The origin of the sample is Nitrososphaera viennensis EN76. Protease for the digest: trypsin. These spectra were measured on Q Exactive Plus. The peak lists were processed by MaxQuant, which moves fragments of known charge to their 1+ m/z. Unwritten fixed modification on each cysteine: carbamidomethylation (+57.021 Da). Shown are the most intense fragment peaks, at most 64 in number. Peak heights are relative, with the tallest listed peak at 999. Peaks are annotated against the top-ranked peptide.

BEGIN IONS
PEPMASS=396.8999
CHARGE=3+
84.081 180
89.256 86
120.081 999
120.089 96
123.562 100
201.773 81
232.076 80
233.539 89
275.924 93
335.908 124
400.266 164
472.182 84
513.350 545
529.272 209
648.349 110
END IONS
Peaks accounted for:
400.266,y3 +RPK
513.350,y4 +L
529.272,b5
84.081,immonium K-17
120.081,immonium F
Possible identities:
1. GRVESFLRPK (confidence 90%)
Formula: C53H89N17O14
Intensity explained: 69%
Cleavages seen: 3 of 9
From protein: Putative FAD/NAD(P)-binding oxidoreductase (NVIE_007970, A0A060HP89)
Neutral mass: 1187.678 Da
Residues whose order the peaks leave open: G1-S5, R8-K10